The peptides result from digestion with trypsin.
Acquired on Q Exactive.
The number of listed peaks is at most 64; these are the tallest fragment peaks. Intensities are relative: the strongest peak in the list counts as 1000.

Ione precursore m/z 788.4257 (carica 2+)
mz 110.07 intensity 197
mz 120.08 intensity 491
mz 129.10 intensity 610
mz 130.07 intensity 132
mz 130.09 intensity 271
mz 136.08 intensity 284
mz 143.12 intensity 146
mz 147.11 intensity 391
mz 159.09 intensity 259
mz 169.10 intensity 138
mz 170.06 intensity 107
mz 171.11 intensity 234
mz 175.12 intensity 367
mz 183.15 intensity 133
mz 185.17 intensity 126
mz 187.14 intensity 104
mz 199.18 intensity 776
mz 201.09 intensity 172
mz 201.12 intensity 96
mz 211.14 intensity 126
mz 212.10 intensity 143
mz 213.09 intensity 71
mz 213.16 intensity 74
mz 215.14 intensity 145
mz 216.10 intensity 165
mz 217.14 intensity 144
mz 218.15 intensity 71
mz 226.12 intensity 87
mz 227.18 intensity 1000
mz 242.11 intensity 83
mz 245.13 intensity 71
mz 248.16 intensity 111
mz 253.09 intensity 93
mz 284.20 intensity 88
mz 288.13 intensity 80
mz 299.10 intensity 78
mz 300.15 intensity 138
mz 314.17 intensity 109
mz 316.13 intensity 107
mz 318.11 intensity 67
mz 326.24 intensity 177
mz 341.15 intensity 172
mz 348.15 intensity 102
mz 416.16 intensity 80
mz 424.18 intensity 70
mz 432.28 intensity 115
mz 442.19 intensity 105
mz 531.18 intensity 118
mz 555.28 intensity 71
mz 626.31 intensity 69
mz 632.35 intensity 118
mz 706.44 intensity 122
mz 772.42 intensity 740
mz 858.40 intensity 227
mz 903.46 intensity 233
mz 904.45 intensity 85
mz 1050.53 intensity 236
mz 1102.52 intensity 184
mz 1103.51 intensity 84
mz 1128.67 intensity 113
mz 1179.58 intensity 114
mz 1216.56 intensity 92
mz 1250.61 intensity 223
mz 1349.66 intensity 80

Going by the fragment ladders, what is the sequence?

The precursor's neutral mass is 1574.837 Da, given m/z 788.4257 and charge 2+.

From the C-terminus, the y series, with water plus one proton (19.018) as its origin:
y1 147.11: +128.09 = K
y2 218.15: +71.04 = A
y4 432.28: +214.13 = a gap that fits L/I + T (order open)
y? 772.42: +340.14 = an open gap
y? 903.46: +131.04 = M
y? 1050.53: +147.07 = F
y? 1179.58: +129.05 = E
y? 1250.61: +71.03 = A
Delta mass, final y ion to intact peptide (MH+): 325.23 = an open gap

Start at 1.007 (a proton) and follow the b series from the N-terminus:
b2 227.18: +226.17 = possibly L/I + L/I
b3 326.24: +99.06 = V

Partial sequence: [226.17 Da]VAEFM[340.14 Da][214.13 Da]AK.

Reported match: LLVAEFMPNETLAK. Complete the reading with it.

226.17 Da is LL, whose residues add up to 226.168.
340.14 Da is PNE, whose residues add up to 340.138.
214.13 Da is TL, whose residues add up to 214.132.
Calculated mass 1574.838 Da; observed 1574.837 Da.

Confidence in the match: 99%
Fragment annotation: 120.08 -> immonium F; 129.10 -> y1-H2O; 130.09 -> y1-NH3; 143.12 -> internal VA-CO; 147.11 -> y1; 171.11 -> internal VA; 185.17 -> internal LV-CO; 187.14 -> internal TL-CO; 199.18 -> a2; 201.09 -> internal AE; 201.12 -> y2-NH3; 212.10 -> internal PN; 213.16 -> internal LV; 215.14 -> internal TL; 218.15 -> y2; 227.18 -> b2; 284.20 -> internal LVA; 300.15 -> internal VAE; 326.24 -> b3; 341.15 -> internal PNE; 348.15 -> internal AEF; 432.28 -> y4; 442.19 -> internal PNET; 555.28 -> internal PNETL; 626.31 -> internal PNETLA; 772.42 -> y7; 903.46 -> y8; 1050.53 -> y9; 1179.58 -> y10; 1250.61 -> y11